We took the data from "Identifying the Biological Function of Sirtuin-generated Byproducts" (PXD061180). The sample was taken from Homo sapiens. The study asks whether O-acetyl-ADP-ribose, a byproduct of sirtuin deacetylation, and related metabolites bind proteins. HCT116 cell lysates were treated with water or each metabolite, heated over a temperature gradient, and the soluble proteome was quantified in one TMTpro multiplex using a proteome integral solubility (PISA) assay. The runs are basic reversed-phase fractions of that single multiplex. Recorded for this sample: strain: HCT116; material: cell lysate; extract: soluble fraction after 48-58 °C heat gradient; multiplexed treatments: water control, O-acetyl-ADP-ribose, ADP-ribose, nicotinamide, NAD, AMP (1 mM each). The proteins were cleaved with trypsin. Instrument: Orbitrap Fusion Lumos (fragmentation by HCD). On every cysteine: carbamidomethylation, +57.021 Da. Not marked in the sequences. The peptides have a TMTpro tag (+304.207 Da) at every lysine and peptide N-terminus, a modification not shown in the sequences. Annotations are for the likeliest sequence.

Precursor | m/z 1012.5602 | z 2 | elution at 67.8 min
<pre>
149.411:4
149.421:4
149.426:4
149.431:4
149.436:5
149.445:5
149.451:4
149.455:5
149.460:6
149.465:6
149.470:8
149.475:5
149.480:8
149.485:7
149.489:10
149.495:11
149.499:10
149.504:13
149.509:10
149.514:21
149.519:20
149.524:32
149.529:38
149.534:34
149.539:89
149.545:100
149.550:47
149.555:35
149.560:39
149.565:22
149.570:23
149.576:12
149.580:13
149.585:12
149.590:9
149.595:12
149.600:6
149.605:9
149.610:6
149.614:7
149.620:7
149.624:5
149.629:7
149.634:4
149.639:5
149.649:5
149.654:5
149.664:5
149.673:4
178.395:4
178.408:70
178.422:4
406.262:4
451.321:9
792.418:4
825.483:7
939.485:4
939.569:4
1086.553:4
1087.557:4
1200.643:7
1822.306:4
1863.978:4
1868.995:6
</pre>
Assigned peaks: {"451.321": "y1 +K", "825.483": "y4 +CTI", "406.262": "b1 +T", "792.418": "b5", "939.485": "b6 +F", "1086.553": "b7 +F", "1087.557": "b7 M+1"}
Putative peptide: TNGSQFFICTIK - tentative